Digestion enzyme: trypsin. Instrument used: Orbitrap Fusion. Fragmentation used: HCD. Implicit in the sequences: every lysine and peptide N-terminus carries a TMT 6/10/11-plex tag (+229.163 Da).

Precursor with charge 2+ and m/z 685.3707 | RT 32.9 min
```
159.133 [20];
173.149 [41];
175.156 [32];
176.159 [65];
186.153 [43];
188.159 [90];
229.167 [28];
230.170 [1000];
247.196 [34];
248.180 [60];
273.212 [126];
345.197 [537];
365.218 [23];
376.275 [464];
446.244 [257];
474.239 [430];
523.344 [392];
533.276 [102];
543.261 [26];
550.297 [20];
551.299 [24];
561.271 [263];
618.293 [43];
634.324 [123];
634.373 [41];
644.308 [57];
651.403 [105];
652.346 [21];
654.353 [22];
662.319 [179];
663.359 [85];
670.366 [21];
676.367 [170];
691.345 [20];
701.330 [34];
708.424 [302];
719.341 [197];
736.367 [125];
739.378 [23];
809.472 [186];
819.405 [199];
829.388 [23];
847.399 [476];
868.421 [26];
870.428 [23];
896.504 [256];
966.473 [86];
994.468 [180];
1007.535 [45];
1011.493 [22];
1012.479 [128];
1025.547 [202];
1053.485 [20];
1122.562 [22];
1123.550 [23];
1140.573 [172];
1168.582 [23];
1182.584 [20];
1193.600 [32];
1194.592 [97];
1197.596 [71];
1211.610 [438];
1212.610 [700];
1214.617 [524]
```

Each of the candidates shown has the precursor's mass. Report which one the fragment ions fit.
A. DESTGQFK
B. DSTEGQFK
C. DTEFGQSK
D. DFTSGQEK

Option A.

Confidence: near certain
Fragment matches:
| m/z | ion |
|---|---|
| 376.275 | y1 |
| 523.344 | y2 |
| 651.403 | y3 |
| 708.424 | y4 |
| 809.472 | y5 |
| 896.504 | y6 |
| 1025.547 | y7 |
| 345.197 | b1 |
| 474.239 | b2 |
| 561.271 | b3 |
| 662.319 | b4 |
| 719.341 | b5 |
| 847.399 | b6 |
| 994.468 | b7 |
| 634.373 | y3-NH3 |
| 1007.535 | y7-H2O |
| 543.261 | b3-H2O |
| 644.308 | b4-H2O |
| 701.330 | b5-H2O |
| 829.388 | b6-H2O |
| 446.244 | a2 |
| 533.276 | a3 |
| 634.324 | a4 |
| 691.345 | a5 |
| 819.405 | a6 |
| 966.473 | a7 |
| 676.367 | prec-H2O++ |
| 230.170 | intact tag |